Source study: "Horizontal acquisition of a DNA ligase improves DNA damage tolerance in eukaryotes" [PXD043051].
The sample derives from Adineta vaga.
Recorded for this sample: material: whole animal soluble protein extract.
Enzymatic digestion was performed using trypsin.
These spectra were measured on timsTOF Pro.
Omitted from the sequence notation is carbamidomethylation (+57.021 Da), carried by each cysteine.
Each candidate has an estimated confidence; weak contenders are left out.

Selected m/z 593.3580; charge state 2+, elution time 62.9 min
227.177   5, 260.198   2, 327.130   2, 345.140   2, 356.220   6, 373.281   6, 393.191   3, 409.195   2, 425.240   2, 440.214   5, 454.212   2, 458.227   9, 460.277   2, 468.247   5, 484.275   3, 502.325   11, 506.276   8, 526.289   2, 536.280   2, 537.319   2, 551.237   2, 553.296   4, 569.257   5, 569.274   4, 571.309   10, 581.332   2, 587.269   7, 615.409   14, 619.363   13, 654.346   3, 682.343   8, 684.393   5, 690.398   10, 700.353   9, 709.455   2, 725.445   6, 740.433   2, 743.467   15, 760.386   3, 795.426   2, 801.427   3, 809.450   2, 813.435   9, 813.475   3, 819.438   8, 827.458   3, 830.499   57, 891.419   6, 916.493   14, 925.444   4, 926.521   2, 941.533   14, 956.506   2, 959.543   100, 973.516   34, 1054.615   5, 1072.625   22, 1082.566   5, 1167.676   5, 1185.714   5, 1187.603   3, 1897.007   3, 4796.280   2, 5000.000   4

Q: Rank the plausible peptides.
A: LLESQLELLK
Probability: 99%

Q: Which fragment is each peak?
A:
y2 +LK: 260.198
y3 +L: 373.281
y4 +E: 502.325
y5 +L: 615.409
y6 +Q: 743.467
y7 +S: 830.499
y8 +E: 959.543
y9 +L: 1072.625
b2 +LL: 227.177
b3 +E: 356.220
b5 +SQ: 571.309
b6 +L: 684.393
b7 +E: 813.435
b8 +L: 926.521
y7-NH3: 813.475
y8-H2O: 941.533
y9-H2O: 1054.615
b4-H2O: 425.240
b5-H2O: 553.296
b7-H2O: 795.426
prec: 1185.714
int(ESQ-H2O): 327.130
int(ESQ): 345.140
int(LESQ): 458.227
int(QLEL): 484.275

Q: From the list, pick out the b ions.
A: b2, b3, b5, b6, b7 and b8.

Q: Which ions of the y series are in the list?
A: y2, y3, y4, y5, y6, y7, y8 and y9.

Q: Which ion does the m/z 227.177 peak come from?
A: At m/z 227.177 the ion is b2, which denotes the first 2 residues (LL), charge 1+.

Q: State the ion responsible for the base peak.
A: It is y8 at m/z 959.543: the last 8 residues (ESQLELLK), charge 1+.